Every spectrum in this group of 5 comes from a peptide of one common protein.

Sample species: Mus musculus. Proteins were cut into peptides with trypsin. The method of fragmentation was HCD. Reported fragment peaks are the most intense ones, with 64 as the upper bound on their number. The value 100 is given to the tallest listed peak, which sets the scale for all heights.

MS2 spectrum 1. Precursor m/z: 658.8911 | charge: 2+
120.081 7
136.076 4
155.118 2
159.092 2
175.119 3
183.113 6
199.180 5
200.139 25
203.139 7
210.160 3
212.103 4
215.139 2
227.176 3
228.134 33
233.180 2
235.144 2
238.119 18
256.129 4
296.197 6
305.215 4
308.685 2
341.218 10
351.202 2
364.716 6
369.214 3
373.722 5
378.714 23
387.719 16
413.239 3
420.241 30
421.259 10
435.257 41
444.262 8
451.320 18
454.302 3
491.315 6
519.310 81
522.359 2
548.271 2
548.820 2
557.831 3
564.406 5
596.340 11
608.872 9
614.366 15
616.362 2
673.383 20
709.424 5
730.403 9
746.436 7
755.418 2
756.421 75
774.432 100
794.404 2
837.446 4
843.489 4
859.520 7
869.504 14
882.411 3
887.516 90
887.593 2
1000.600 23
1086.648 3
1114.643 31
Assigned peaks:
- 203.139: y2+ +IA
- 420.241: b1+ +(tmtpro)-D
- 519.310: b2+ +V
- 616.362: b3+ +P
- 673.383: b4+ +G
- 774.432: b5+ +T
- 887.516: b6+ +L
- 1000.600: b7+ +L
- 1114.643: b8+ +N
- 413.239: y4-NH3+
- 756.421: b5-H2O+
- 869.504: b6-H2O+
- 491.315: a2+
- 746.436: a5+
- 859.520: a6+
- 1086.648: a8+
- 199.180: LL-CO internal
- 200.139: LN-CO internal
- 215.139: TL internal
- 227.176: LL internal
- 228.134: LN internal
- 238.119: PGT-H2O internal
- 256.129: PGT internal
- 341.218: LLN internal
- 369.214: PGTL internal
- 454.302: LLNI internal
- 596.340: PGTLLN internal
- 305.215: cleaved tag
Top hit: (tmtpro)-DVPGTLLNIA (confidence 99%)

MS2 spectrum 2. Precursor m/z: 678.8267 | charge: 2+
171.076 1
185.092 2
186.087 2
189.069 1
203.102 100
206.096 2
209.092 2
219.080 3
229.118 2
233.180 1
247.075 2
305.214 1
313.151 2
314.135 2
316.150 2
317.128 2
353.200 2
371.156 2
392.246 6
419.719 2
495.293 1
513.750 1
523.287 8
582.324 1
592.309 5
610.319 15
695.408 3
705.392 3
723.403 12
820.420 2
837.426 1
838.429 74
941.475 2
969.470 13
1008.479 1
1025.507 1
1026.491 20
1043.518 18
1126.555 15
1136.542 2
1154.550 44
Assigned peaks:
- 203.102: y2+ +PS
- 392.246: b1+ +(tmtpro)-S
- 523.287: b2+ +M
- 610.319: b3+ +S
- 723.403: b4+ +L
- 838.429: b5+ +D
- 969.470: b6+ +M
- 1026.491: b7+ +G
- 1154.550: b8+ +Q
- 185.092: y2-H2O+
- 313.151: y3-H2O+
- 314.135: y3-NH3+
- 371.156: y4-NH3+
- 592.309: b3-H2O+
- 705.392: b4-H2O+
- 820.420: b5-H2O+
- 1008.479: b7-H2O+
- 1136.542: b8-H2O+
- 495.293: a2+
- 582.324: a3+
- 695.408: a4+
- 941.475: a6+
- 1126.555: a8+
- 186.087: GQ internal
- 189.069: MG internal
- 219.080: MS internal
- 229.118: LD internal
- 247.075: DM internal
- 316.150: SLD internal
- 317.128: MGQ internal
- 305.214: cleaved tag
Top hit: (tmtpro)-SMSLDMGQPS (confidence 99%)

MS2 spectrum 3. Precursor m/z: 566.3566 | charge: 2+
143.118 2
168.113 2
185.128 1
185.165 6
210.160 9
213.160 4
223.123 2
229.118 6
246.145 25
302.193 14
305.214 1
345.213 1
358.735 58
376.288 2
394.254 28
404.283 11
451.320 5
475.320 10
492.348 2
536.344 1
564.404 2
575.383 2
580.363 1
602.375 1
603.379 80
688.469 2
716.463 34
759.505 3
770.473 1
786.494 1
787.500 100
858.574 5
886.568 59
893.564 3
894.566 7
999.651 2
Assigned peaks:
- 246.145: y2+ +IN
- 345.213: y3+ +V
- 404.283: b1+ +(tmtpro)-V
- 475.320: b2+ +A
- 603.379: b3+ +Q
- 716.463: b4+ +L
- 787.500: b5+ +A
- 886.568: b6+ +V
- 999.651: b7+ +I
- 229.118: y2-NH3+
- 770.473: b5-NH3+
- 376.288: a1+
- 575.383: a3+
- 688.469: a4+
- 759.505: a5+
- 858.574: a6+
- 185.128: LA internal
- 185.165: VI-CO internal
- 213.160: VI internal
- 305.214: cleaved tag
Top hit: (tmtpro)-VAQLAVIN (confidence 99%)

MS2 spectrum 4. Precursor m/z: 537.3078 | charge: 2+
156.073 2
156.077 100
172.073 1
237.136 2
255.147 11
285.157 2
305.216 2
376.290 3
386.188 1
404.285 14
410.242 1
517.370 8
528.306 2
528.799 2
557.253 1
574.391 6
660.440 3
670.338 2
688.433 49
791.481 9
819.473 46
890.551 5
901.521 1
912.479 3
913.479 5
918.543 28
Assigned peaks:
- 156.077: y1+ +H
- 255.147: y2+ +V
- 386.188: y3+ +M
- 557.253: y5+ +GN
- 670.338: y6+ +L
- 404.285: b1+ +(tmtpro)-V
- 517.370: b2+ +L
- 574.391: b3+ +G
- 688.433: b4+ +N
- 819.473: b5+ +M
- 918.543: b6+ +V
- 237.136: y2-H2O+
- 901.521: b6-NH3+
- 376.290: a1+
- 660.440: a4+
- 791.481: a5+
- 890.551: a6+
- 528.306: precursor-H2O++
- 528.799: precursor-NH3++
- 172.073: GN internal
- 285.157: LGN internal
- 305.216: cleaved tag
Top hit: (tmtpro)-VLGNMVH (confidence 99%)

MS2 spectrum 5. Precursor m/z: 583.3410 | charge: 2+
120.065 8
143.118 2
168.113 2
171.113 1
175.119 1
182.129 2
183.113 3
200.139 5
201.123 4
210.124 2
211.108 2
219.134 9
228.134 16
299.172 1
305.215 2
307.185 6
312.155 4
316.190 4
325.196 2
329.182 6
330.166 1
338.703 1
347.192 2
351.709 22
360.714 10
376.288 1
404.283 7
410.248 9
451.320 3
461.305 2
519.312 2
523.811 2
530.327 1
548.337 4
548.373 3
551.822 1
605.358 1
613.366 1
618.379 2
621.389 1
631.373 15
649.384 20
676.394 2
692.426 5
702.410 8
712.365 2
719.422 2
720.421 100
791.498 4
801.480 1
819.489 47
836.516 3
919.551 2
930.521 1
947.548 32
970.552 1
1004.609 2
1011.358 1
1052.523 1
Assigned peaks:
- 120.065: y1+ +T
- 219.134: y2+ +V
- 347.192: y3+ +Q
- 404.283: b1+ +(tmtpro)-V
- 461.305: b2+ +G
- 548.337: b3+ +S
- 649.384: b4+ +T
- 720.421: b5+ +A
- 819.489: b6+ +V
- 947.548: b7+ +Q
- 201.123: y2-H2O+
- 329.182: y3-H2O+
- 330.166: y3-NH3+
- 530.327: b3-H2O+
- 631.373: b4-H2O+
- 702.410: b5-H2O+
- 801.480: b6-H2O+
- 930.521: b7-NH3+
- 376.288: a1+
- 621.389: a4+
- 692.426: a5+
- 791.498: a6+
- 919.551: a7+
- 143.118: AV-CO internal
- 171.113: AV internal
- 200.139: VQ-CO internal
- 228.134: VQ internal
- 299.172: AVQ internal
- 305.215: cleaved tag
Top hit: (tmtpro)-VGSTAVQVT (confidence 99%)

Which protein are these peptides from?
Neurofibromin (Nf1, Q04690).